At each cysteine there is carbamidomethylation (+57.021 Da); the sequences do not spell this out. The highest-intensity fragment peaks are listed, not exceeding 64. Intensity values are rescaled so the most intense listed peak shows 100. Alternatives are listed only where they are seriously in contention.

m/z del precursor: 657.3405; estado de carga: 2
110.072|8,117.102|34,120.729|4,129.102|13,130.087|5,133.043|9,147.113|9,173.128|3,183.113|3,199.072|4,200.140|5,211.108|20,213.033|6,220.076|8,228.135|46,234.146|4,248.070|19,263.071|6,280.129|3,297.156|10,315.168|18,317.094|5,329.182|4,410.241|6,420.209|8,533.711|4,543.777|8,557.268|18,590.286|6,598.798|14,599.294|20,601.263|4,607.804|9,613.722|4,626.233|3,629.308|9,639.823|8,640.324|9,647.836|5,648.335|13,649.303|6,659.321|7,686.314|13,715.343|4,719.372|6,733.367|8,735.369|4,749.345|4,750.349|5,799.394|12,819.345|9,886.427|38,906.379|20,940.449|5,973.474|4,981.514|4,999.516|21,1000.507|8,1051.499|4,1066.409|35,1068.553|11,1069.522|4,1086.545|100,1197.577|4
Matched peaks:
y1 +K 147.113
y4 +GSE 420.209
y5 +H 557.268
y6 +E 686.314
y7 +I 799.394
y8 +S 886.427
y9 +L 999.516
y10 +S 1086.545
y10^2+ 543.777
y11^2+ +Q 607.804
b2 +VQ 228.135
b3 +S 315.168
y1-18 129.102
y1-17 130.087
y10-17 1069.522
y11-17 1197.577
y11-18^2+ 598.798
y11-17^2+ 599.294
b2-17 211.108
b3-18 297.156
b4-18 410.241
a2 200.140
p-18^2+ 648.335
internal-QSL 329.182
imm. H 110.072
Interpretation: VQSLSIEHGSEK
Match probability: 0.99
Mods: none; Formula: C55H92N16O21; Calculated mass: 1312.6623 Da; Mass error: +3.2 ppm; Bond coverage: 9 of 11; Measured neutral mass: 1312.666 Da

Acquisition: The sample derives from Mus musculus. The sample: material: primary myoblasts; genotype: floxed control (Tnf flox); time: 2 days differentiation; extract: cytoplasmic protein fraction. The protease used was trypsin. Recorded with HCD fragmentation (instrument: Orbitrap Exploris 480).